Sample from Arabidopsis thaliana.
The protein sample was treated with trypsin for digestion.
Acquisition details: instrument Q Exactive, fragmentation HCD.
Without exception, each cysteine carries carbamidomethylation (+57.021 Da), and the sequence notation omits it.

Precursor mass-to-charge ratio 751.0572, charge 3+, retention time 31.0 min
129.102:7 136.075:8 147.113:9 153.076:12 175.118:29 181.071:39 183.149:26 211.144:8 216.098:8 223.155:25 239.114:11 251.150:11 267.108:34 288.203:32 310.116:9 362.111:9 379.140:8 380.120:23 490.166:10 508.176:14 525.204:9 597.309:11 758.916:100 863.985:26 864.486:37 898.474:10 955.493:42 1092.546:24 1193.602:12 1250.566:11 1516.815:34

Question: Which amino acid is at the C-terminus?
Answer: R, that is, arginine.

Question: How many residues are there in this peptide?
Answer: Its length is 20 residues.

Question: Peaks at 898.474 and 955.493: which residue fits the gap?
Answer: Subtraction gives 57.019, which matches the residue mass of glycine (G) (57.021).

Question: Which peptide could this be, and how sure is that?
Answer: [Carbamyl]-HESQPIPLLTHGHTVSGEIR - 0.90

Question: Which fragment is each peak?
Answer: a1 = 153.076 | y1 = 175.118 | b1 = 181.071 | int. PI-CO = 183.149 | int. PI = 211.144 | int. SQ = 216.098 | int. TH = 239.114 | y2 = 288.203 | b2 = 310.116 | b3-H2O = 379.140 | b4-NH3 = 508.176 | b4 = 525.204 | y11++ = 597.309 | y14++ = 758.916 | y16++ = 863.985 | y16++ 13C = 864.486 | y8 = 898.474 | y9 = 955.493 | y10 = 1092.546 | y11 = 1193.602 | y14 = 1516.815

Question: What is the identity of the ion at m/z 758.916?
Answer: Peak m/z 758.916 -> y14++: the last 14 residues (PLLTHGHTVSGEIR), charge 2+.